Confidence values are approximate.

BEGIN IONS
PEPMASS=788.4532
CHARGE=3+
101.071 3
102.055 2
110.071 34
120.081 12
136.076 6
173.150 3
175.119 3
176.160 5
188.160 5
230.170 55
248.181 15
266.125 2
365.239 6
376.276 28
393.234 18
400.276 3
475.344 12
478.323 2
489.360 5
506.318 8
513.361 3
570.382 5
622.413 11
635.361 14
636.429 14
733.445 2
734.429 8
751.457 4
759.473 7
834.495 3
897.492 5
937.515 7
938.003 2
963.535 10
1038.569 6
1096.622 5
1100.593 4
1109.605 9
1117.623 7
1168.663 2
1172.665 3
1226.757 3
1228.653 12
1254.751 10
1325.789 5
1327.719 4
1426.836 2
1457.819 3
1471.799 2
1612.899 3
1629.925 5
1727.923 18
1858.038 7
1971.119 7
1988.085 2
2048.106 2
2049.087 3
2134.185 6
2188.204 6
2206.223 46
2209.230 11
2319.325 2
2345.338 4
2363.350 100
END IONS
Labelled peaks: y(1) +K(tmt) 376.28; y(2) +L 489.36; y(3) +F 636.43; y(4) +D 751.46; y(6) +GE 937.52; y(7) +T 1038.57; y(8) +A 1109.61; y(10) +YK(tmt) 1629.93; y(12) +EV 1858.04; y(13) +I 1971.12; b(1) +(tmt)-Y 393.23; b(2) +I 506.32; b(3) +E 635.36; b(4) +V 734.43; b(5) +Y 897.49; b(6) +K(tmt) 1254.75; b(7) +A 1325.79; b(8) +T 1426.84; b(10) +GE 1612.90; b(11) +D 1727.92; b(12)++ +F 938.00; b(13) +L 1988.09; y(4)-H2O 733.45; a(1) 365.24; a(2) 478.32; a(6) 1226.76; precursor 2363.35; Imm-E 102.06; Imm-F 120.08; Imm-Y 136.08; tag ion 230.17
Putative IDs:
- (tmt)-YIEVYK(tmt)ATGEDFLK(tmt) (90%)
- (tmt)-YIEVYK(tmt)ATGEEFVK(tmt) (10%)
Different peptides fit this precursor.
Modified residues: a TMT 6/10/11-plex tag on the N-terminus, a TMT 6/10/11-plex tag on K6 and a TMT 6/10/11-plex tag on K14 | Calculated mass: 2362.3393 Da | Bonds covered: 12 of 13 | Source protein: Epithelial splicing regulatory protein 1 (ESRP1, Q6NXG1) | Residues: 294-307 | Taxon: Homo sapiens | Observed mass: 2362.338 Da | Residues the ladder does not order: G9-E10

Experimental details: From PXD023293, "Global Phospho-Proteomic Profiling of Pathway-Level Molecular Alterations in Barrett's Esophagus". Organism of origin: Homo sapiens. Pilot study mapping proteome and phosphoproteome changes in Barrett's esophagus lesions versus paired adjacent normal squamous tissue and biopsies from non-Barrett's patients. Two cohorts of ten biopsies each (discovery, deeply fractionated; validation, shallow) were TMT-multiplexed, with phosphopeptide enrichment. Conditions of this sample: material: esophageal biopsy; multiplexed: Barrett's esophagus, paired adjacent normal and non-Barrett's control biopsies. Enzyme: trypsin. The mass spectrometer was Q Exactive HF-X. Multiply charged fragments may be listed at their singly charged m/z, since the data were charge-deconvoluted.